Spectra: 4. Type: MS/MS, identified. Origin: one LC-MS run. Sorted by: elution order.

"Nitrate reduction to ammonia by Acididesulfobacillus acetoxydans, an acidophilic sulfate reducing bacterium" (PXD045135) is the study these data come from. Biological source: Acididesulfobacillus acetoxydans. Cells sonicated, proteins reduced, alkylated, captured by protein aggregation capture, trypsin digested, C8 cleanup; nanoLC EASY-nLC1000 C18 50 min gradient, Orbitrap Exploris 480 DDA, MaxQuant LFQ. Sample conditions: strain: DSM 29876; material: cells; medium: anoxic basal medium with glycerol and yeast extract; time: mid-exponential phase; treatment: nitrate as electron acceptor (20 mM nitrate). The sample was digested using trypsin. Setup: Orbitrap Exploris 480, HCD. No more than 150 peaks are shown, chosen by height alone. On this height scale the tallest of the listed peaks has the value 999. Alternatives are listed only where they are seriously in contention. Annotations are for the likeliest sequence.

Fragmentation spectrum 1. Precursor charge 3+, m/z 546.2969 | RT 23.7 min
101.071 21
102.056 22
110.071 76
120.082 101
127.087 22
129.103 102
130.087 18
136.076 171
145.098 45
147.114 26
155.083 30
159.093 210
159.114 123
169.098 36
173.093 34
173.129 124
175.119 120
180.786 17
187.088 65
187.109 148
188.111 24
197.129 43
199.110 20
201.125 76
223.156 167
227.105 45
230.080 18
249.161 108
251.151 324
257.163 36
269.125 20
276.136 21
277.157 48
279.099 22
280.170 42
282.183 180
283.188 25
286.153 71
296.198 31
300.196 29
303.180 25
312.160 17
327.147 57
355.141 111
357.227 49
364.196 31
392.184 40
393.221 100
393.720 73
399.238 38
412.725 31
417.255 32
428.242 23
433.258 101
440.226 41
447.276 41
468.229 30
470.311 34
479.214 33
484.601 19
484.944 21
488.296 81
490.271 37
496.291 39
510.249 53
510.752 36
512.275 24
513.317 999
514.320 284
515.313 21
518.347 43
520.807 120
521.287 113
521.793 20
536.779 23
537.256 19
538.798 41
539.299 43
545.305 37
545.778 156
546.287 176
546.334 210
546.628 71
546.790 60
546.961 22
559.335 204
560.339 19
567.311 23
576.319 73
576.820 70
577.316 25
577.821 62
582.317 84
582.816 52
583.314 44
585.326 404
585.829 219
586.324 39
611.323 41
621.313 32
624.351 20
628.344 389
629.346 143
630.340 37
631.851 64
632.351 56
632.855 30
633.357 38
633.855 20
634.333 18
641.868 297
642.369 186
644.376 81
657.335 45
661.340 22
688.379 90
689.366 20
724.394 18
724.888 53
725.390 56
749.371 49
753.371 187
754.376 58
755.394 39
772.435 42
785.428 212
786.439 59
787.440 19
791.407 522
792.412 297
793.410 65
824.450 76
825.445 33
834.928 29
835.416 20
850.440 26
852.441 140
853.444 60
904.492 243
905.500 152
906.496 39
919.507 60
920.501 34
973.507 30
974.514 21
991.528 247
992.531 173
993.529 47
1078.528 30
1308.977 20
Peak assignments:
y1 +K	147.114
y3 +NR	417.255
y4 +A	488.296
y5 +A	559.335
y5^2	280.170
y6 +E	688.379
y7 +P	785.428
y7^2	393.221
y9^2 +RV	520.807
y10^2 +E	585.326
y11^2 +L	641.868
y12^3 +W	490.271
b3 +(-17.03)-QGW	355.141
b4 +L	468.229
b6 +ER	753.371
b7 +V	852.441
b9 +PE	1078.528
y1-18	129.103
y1-17	130.087
y10-18^2	576.319
b7-17	835.416
a3	327.147
a7	824.450
LER internal	399.238
imm Q	101.071
imm E	102.056
imm W	159.093
y7^2+i	393.720
y5+i	560.339
y10-18^2+i	576.820
y10^2+i	585.829
y11^2+i	642.369
b6+i	754.376
b7+i	853.444
Proposed peptide: (-17.03)-QGWLERVPEAANRK (prob. 99%)
Chemical formula: C72H113N23O21 | Calculated monoisotopic mass: 1635.8481 Da | Matched intensity: 27%
Likely also present: VSLYDPIQR (2+, m/z 545.80): y1 175.119, b2 187.109, b3 300.196, y2 303.180, y4 513.317, y5 628.344, y6 791.407, y7 904.492, y8 991.528

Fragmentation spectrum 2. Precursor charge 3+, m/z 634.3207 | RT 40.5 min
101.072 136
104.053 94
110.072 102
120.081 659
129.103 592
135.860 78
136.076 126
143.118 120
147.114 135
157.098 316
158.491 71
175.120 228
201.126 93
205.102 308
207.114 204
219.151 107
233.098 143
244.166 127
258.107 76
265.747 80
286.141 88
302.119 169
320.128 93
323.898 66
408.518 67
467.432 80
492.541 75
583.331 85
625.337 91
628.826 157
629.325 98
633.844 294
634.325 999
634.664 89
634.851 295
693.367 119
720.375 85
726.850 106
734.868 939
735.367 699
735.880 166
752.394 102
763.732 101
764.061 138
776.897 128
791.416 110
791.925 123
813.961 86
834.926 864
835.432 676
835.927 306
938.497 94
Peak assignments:
y1 +R	175.120
y9^2	628.826
y11^2 +PD	734.868
y12^2 +L	791.416
y13^2 +S	834.926
b2 +TM	233.098
b3 +S	320.128
y5-18	752.394
b3-18	302.119
a2	205.102
SL internal	201.126
imm M	104.053
imm F	120.081
imm Y	136.076
y9^2+i	629.325
y11^2+i	735.367
y13^2+i	835.432
y13^2+2i	835.927
Proposed peptide: TMSLPDELMIRYFER (prob. 90%)
Chemical formula: C84H133N21O25S2 | Calculated monoisotopic mass: 1899.9223 Da | Matched intensity: 52%

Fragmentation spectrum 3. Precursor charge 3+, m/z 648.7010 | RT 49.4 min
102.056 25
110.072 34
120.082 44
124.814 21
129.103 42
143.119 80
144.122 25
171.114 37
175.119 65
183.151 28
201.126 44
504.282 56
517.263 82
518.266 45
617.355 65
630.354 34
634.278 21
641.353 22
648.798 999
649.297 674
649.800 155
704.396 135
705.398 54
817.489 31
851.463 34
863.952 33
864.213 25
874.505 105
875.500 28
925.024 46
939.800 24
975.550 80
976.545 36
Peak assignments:
y1 +R	175.119
y4 +ETV	504.282
y6 +SL	704.396
y7 +L	817.489
y8 +G	874.505
y9 +T	975.550
b2 +GL	171.114
a2	143.119
LS internal	201.126
imm E	102.056
y6+i	705.398
Proposed peptide: GLSLADVAEITGLSLETVR (prob. 90%)
Chemical formula: C84H146N22O30 | Calculated monoisotopic mass: 1943.0575 Da | Matched intensity: 22%

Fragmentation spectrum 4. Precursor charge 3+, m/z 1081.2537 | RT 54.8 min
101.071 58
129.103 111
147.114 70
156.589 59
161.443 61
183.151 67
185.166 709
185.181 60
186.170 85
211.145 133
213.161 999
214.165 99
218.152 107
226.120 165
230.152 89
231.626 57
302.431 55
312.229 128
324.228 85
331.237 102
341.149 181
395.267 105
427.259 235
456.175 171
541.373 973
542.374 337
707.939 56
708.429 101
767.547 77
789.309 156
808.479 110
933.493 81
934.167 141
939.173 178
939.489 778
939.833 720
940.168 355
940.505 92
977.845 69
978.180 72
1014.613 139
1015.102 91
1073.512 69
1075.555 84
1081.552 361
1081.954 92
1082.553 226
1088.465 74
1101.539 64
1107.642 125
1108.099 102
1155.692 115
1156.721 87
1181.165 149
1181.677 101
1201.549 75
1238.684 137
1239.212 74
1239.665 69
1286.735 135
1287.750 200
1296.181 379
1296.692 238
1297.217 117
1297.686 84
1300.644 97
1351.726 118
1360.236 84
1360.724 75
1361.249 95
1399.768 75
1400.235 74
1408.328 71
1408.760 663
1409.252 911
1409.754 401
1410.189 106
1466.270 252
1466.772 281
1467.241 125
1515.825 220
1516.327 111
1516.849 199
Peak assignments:
y1 +K	147.114
y2 +A	218.152
y3 +I	331.237
y5 +PL	541.373
y7 +LI	767.547
y12	1286.735
b2 +LV	213.161
b3 +V	312.229
b4 +D	427.259
y1-18	129.103
a2	185.166
LIP internal	324.228
DPQ internal	341.149
PLIA internal	395.267
DPQD internal	456.175
imm Q	101.071
a2+i	186.170
b2+i	214.165
y5+i	542.374
Proposed peptide: LVVDPQDDFADGEILVTKMTDATLIPLIAK (prob. 90%)
Chemical formula: C146H241N33O47S | Calculated monoisotopic mass: 3240.7203 Da | Matched intensity: 30%